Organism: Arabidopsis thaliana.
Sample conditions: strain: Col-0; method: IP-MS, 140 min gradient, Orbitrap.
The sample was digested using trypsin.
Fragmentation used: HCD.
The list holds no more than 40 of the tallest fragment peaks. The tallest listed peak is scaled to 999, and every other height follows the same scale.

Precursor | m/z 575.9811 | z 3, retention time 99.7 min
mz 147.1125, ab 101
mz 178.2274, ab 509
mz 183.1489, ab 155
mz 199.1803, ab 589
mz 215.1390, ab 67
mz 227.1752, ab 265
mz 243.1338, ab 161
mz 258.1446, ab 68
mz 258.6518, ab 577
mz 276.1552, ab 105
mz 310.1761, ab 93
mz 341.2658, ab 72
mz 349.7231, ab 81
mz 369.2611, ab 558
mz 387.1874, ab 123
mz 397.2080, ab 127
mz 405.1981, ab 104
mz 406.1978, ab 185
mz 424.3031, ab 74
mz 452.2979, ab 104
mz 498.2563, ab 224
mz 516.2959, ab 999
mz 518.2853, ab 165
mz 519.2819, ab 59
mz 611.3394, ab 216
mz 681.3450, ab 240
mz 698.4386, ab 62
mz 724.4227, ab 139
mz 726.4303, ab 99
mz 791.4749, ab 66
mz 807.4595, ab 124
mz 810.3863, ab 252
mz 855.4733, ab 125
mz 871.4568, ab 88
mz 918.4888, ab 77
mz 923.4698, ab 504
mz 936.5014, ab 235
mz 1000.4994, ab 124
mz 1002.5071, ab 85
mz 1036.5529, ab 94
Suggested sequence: RVIM(+15.99)PLEM(+15.99)ILTSYK (0.99)
Molecular formula: C77H132N18O22S2 | Calculated mass: 1724.9205 Da | Error: +0.6 ppm | Bond coverage: 10 of 13 | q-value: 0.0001 | Order not shown by the fragments: R1-I3, P5-L6
Peak labels: 516.2959 is b4, 258.6518 is b4²⁺, 369.2611 is b3, 936.5014 is y8-CH4SO, 498.2563 is y4, 611.3394 is y5, 243.1338 is int. LE, 724.4227 is y6, 397.2080 is y3, 855.4733 is b7, 1000.4994 is y8, 807.4595 is y7-CH4SO, 452.2979 is b4-CH4SO, 147.1125 is y1, 726.4303 is b6, 310.1761 is y2, 871.4568 is y7, 1002.5071 is b8, 341.2658 is a3, 215.1390 is int. LT, 791.4749 is b7-CH4SO, 698.4386 is a6
Likely also present: LLLEYLEEK [z=2] - 227.1752 is b2, 276.1552 is y2, 405.1981 is y3, 518.2853 is y4, 681.3450 is y5, 810.3863 is y6, 923.4698 is y7, 1036.5529 is y8